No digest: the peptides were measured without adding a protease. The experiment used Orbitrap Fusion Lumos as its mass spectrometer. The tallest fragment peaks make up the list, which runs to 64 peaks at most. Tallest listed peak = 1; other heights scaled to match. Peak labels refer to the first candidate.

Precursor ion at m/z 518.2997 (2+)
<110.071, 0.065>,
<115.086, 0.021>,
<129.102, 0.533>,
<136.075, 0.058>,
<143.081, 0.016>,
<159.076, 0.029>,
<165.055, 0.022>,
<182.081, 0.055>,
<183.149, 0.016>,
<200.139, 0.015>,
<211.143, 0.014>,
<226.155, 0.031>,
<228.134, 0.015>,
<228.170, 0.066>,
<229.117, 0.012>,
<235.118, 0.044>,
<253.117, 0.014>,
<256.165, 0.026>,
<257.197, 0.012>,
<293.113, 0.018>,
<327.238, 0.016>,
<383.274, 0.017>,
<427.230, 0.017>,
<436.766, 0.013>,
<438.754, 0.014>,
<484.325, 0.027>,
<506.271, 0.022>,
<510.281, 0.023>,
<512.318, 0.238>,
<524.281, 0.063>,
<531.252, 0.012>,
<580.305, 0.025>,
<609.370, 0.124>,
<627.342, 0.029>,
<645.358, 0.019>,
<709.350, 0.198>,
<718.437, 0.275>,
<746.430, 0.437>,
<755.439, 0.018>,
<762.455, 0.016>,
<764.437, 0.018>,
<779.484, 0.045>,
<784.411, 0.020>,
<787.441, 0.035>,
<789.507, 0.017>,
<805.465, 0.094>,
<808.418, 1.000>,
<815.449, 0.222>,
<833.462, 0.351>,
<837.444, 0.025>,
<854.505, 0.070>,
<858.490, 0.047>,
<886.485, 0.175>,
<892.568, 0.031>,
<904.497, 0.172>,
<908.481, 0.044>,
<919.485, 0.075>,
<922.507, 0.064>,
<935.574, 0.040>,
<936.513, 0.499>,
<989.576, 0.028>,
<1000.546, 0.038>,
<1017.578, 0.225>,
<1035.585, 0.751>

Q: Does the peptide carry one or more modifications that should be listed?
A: Nope.

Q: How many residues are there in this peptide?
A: Its length is 9 residues.

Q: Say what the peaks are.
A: y4+ = 427.230; y5+ +P = 524.281; b3+ +RIL = 383.274; b4+ +E = 512.318; b5+ +P = 609.370; b6+ +H = 746.430; b7+ +S = 833.462; b8+ +A = 904.497; y5-H2O+ = 506.271; b7-H2O+ = 815.449; b8-H2O+ = 886.485; a4+ = 484.325; a6+ = 718.437; a7+ = 805.465; prec+ = 1035.585; H immonium = 110.071

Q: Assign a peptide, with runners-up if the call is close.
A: RILEPHSAL (prob. 98%)